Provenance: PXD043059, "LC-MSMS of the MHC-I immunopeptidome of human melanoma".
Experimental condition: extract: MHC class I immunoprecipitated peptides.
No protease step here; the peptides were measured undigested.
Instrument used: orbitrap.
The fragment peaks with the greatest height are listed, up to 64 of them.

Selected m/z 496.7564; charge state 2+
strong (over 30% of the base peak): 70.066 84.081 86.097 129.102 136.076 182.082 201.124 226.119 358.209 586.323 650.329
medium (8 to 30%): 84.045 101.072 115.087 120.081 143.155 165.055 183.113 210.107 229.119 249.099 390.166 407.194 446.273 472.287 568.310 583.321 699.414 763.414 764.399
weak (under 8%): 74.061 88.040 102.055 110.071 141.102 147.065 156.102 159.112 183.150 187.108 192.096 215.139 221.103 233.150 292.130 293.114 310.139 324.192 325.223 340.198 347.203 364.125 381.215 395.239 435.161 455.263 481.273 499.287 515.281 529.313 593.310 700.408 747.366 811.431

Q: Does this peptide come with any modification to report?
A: Nope.

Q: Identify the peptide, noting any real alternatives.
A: DIKTGAPQY [very high, 99%]

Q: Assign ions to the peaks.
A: 70.066 = immonium P, 74.061 = immonium T, 84.045 = immonium Q-17, 84.081 = immonium K-17, 86.097 = immonium L/I, 88.040 = a1, 101.072 = immonium Q, 136.076 = immonium Y, 182.082 = y1, 201.124 = a2, 226.119 = PQ internal, 229.119 = b2, 292.130 = y2-18, 293.114 = y2-17, 310.139 = y2, 358.209 = KTGA internal, 390.166 = y3-17, 407.194 = y3, 515.281 = b5, 568.310 = b6-18, 586.323 = b6, 747.366 = y7-17, 764.399 = y7, 811.431 = b8

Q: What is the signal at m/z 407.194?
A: It is y3 at m/z 407.194: the last 3 residues (PQY), charge 1+.

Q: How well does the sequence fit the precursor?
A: Error +0.8 ppm vs. calculated m/z 496.7560.